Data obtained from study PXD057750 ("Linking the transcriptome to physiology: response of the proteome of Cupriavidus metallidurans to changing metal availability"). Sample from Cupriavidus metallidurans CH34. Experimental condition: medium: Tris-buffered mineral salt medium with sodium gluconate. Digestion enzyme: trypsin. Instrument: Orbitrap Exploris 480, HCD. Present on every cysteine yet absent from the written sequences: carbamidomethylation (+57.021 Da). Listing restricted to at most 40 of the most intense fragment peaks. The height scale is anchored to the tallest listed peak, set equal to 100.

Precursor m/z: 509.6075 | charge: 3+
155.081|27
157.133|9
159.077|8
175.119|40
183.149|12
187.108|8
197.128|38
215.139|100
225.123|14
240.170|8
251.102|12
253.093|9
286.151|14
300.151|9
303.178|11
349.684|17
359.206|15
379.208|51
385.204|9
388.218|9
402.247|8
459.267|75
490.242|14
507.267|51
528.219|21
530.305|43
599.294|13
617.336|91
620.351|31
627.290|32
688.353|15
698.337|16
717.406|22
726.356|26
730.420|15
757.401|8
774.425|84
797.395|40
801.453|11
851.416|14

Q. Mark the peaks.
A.
  175.12 y1 +R
  303.18 y2 +Q
  402.25 y3 +V
  459.27 y4 +G
  530.31 y5 +A
  617.34 y6 +S
  730.42 y7 +L
  801.45 y8 +A
  528.22 b5
  627.29 b6 +V
  726.36 b7 +V
  797.40 b8 +A
  286.15 y2-17
  599.29 a6
  159.08 SA internal
  253.09 HD internal

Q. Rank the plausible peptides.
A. GFAHDVVALSAGVQR, 99%
Apparently also in the isolation window: EIGPLQGFR, charge 2, m/z 508.78; its peaks: y3 379.21, y4 507.27, y5 620.35, y6 717.41, y7 774.43